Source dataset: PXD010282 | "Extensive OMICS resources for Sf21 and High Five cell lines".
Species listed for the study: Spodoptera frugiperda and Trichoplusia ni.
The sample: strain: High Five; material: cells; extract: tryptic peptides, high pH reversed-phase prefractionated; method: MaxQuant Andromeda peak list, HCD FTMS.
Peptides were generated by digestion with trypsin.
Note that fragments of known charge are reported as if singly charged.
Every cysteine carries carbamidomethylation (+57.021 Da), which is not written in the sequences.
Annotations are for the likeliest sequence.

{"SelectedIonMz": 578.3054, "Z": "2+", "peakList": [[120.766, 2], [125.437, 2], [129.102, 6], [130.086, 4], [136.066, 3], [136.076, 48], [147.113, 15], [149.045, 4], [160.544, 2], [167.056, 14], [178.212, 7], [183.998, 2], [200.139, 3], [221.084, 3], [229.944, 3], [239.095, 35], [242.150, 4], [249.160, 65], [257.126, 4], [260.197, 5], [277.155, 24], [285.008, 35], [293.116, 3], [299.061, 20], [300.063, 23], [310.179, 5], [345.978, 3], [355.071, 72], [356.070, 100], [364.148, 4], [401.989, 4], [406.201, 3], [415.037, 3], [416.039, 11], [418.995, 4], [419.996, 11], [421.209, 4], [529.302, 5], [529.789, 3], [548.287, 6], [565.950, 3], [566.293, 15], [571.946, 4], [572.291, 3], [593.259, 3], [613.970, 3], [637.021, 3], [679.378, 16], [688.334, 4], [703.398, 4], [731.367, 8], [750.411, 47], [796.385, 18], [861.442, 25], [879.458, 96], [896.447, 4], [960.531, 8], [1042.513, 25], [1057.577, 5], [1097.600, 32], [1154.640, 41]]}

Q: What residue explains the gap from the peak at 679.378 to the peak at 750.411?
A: Measured gap 71.033 versus residue mass 71.037: a match to alanine (A).

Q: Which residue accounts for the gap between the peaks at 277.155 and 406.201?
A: Observed difference: 129.046. Matching residue: glutamate (E). Residue mass: 129.043.

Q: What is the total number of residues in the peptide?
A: It has 9 residues.

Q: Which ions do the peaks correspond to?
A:
- y1 +K, 147.113
- y2 +Y, 310.179
- y4 +QQ, 566.293
- y5 +I, 679.378
- y6 +A, 750.411
- y7 +E, 879.458
- y8 +Y, 1042.513
- b2 +LY, 277.155
- b3 +E, 406.201
- y1-H2O, 129.102
- y1-NH3, 130.086
- y3-NH3, 421.209
- y4-H2O, 548.287
- y7-H2O, 861.442
- a2, 249.160
- int(IQ), 242.150
- int(QQ), 257.126
- int(YE), 293.116
- int(YEA), 364.148
- Y immonium, 136.076

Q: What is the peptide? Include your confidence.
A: LYEAIQQYK - high

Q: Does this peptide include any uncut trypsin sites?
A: No missed cleavages.

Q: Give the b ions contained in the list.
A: b2 and b3.

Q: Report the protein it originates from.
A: F-box only protein 9 (LOC113493422, A0A7E5VG40, Trichoplusia ni), residues 118 to 126.

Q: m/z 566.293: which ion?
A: What appears at m/z 566.293 is y4, namely the last 4 residues (QQYK), charge 1+.